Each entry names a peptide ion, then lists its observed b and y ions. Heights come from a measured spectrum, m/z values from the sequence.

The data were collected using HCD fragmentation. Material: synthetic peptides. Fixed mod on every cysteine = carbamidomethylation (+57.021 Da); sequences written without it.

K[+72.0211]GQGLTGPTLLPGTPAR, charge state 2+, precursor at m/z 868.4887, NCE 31
175.119 <328> (y1)
258.145 <427> (b2)
343.209 <305> (y3)
386.203 <226> (b3)
443.225 <111> (b4)
444.257 <11> (y4)
463.277 <30> (y9^2)
556.309 <143> (b5)
598.331 <1000> (y6)
618.353 <44> (b12^2)
647.380 <35> (y13^2)
657.357 <85> (b6)
711.415 <331> (y7)
714.378 <49> (b7)
768.431 <25> (y16^2)
925.547 <40> (y9)
1022.599 <606> (y10)
1025.563 <32> (b10)
1079.621 <650> (y11)
1138.647 <62> (b11)
1180.668 <691> (y12)
1293.753 <141> (y13)
1350.774 <198> (y14)
1490.821 <31> (b15)

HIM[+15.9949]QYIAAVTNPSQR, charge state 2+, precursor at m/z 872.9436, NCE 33
175.119 <144> (y1)
251.150 <926> (b2)
303.178 <34> (y2)
390.210 <18> (y3)
398.186 <84> (b3)
487.262 <287> (y4)
526.244 <141> (b4)
601.305 <119> (y5)
689.308 <237> (b5)
702.353 <332> (y6)
801.421 <256> (y7)
802.392 <159> (b6)
872.458 <772> (y8)
873.429 <931> (b7)
943.496 <1000> (y9)
1043.534 <54> (b9)
1056.580 <729> (y10)
1144.582 <18> (b10)
1219.643 <548> (y11)
1258.625 <37> (b11)
1347.702 <496> (y12)
1494.737 <461> (y13)
1607.821 <64> (y14)

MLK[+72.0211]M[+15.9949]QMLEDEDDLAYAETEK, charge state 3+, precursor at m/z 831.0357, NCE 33
147.113 <1000> (y1)
245.132 <256> (b2)
377.203 <343> (y3)
426.195 <387> (b6^2)
506.246 <274> (y4)
577.283 <527> (y5)
720.342 <887> (b5)
740.346 <654> (y6)
764.320 <420> (y13^2)
811.383 <949> (y7)
851.382 <424> (b6)
924.467 <296> (y8)

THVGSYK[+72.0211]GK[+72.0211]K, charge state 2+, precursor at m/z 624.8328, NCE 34
147.113 <73> (y1)
239.114 <1000> (b2)
338.182 <332> (b3)
347.229 <79> (y2)
395.204 <28> (b4)
404.250 <206> (y3)
482.236 <14> (b5)
574.309 <221> (y9^2)
604.366 <102> (y4)
645.299 <9> (b6)
767.430 <64> (y5)
845.415 <25> (b7)
854.462 <91> (y6)
902.437 <25> (b8)
911.483 <739> (y7)
1010.552 <815> (y8)
1102.553 <34> (b9)

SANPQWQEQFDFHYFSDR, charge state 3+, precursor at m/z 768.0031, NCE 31
159.076 <1000> (b2)
175.119 <602> (y1)
273.119 <210> (b3)
290.146 <101> (y2)
344.158 <57> (y5^2)
370.172 <181> (b4)
377.178 <143> (y3)
412.688 <54> (y6^2)
486.222 <360> (y7^2)
498.231 <93> (b5)
524.246 <326> (y4)
617.270 <33> (y9^2)
681.299 <45> (y10^2)
684.310 <85> (b6)
687.310 <412> (y5)
745.820 <194> (y11^2)
808.350 <10> (b13^2)
809.850 <107> (y12^2)
812.369 <234> (b7)
824.369 <296> (y6)
902.889 <431> (y13^2)
963.416 <35> (b15^2)
971.437 <142> (y7)
1015.445 <144> (y15^2)
1072.466 <93> (y16^2)
1086.464 <127> (y8)
1233.532 <157> (y9)
1490.634 <49> (y11)

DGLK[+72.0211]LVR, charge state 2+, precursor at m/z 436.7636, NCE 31
173.056 <150> (b2)
175.119 <438> (y1)
243.632 <2> (b4^2)
274.187 <326> (y2)
286.140 <123> (b3)
294.197 <148> (y4^2)
350.739 <171> (y5^2)
379.250 <63> (y6^2)
387.271 <770> (y3)
486.256 <51> (b4)
587.388 <1000> (y4)
599.340 <14> (b5)
698.408 <9> (b6)
700.472 <171> (y5)
757.493 <33> (y6)

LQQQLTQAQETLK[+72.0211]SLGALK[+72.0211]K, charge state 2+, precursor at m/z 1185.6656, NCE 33
147.113 <186> (y1)
242.150 <655> (b2)
347.229 <1000> (y2)
370.208 <607> (b3)
460.313 <261> (y3)
498.267 <410> (b4)
531.350 <271> (y4)
588.372 <773> (y5)
701.456 <705> (y6)
788.488 <934> (y7)
988.604 <594> (y8)
1101.688 <385> (y9)
1202.735 <497> (y10)
1331.778 <503> (y11)
1459.837 <389> (y12)
1530.874 <694> (y13)
1759.980 <358> (y15)